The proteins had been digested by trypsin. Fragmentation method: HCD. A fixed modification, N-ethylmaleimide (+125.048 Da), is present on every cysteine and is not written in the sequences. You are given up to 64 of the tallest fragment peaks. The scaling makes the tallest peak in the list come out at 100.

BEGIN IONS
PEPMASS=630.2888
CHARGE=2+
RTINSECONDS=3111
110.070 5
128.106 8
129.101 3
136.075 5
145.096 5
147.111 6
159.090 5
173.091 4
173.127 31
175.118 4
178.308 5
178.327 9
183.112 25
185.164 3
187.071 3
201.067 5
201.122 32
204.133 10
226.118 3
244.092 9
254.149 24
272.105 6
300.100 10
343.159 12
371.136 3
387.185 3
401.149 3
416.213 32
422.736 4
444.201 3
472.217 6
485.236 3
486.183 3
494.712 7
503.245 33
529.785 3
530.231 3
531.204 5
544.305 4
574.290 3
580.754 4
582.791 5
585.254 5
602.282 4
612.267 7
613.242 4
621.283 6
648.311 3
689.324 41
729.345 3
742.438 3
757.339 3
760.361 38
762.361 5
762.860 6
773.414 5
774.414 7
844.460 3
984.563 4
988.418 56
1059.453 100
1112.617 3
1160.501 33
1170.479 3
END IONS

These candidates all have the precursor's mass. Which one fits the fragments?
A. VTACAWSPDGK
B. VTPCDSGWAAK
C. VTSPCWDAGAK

Option: A; peptide: VTACAWSPDGK.

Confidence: very high, 99%
Labelled peaks: 129.101 is y1-H2O, 145.096 is internal-TA-CO, 147.111 is y1, 159.090 is Imm-W, 173.091 is internal-TA, 173.127 is a2, 183.112 is b2-H2O, 201.122 is b2, 204.133 is y2, 254.149 is b3-H2O, 272.105 is internal-AC-CO, 300.100 is internal-AC, 371.136 is internal-ACA, 401.149 is internal-TAC, 416.213 is y4, 485.236 is y5-H2O, 494.712 is y8++, 503.245 is y5, 530.231 is y9++, 580.754 is y10++, 621.283 is precursor-H2O++, 689.324 is y6, 757.339 is b6, 760.361 is y7, 988.418 is y8, 1059.453 is y9, 1160.501 is y10